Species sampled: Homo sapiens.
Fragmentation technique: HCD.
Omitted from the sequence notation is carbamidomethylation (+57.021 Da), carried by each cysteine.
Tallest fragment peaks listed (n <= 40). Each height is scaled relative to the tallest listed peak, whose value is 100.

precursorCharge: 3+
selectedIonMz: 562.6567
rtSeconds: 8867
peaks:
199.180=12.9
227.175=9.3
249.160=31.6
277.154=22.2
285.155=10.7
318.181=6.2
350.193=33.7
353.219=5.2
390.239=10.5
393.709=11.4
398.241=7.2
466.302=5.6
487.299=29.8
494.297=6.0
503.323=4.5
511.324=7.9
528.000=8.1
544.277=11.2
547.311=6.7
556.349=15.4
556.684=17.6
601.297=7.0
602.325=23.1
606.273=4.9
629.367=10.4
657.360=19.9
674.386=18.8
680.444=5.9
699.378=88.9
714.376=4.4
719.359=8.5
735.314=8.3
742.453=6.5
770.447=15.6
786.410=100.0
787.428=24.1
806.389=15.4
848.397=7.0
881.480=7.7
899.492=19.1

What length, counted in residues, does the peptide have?
15 residues in total.

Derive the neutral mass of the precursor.
The m/z less the proton mass (1.00728), all multiplied by 3, is 1684.948 Da.

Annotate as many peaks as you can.
199.180 is internal LL-CO, 227.175 is internal LL, 249.160 is a2, 277.154 is b2, 285.155 is internal LGN, 350.193 is y6++, 390.239 is b3, 393.709 is y7++, 398.241 is internal LLGN, 487.299 is y4, 503.323 is b4, 602.325 is y5, 657.360 is b6-NH3, 674.386 is b6, 699.378 is y6, 770.447 is b7-NH3, 786.410 is y7, 881.480 is y8-H2O, 899.492 is y8

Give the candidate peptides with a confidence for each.
1) YLLLGNLLSPDNVVR | near certain

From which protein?
Importin-5 (IPO5, O00410), residues 12 to 26.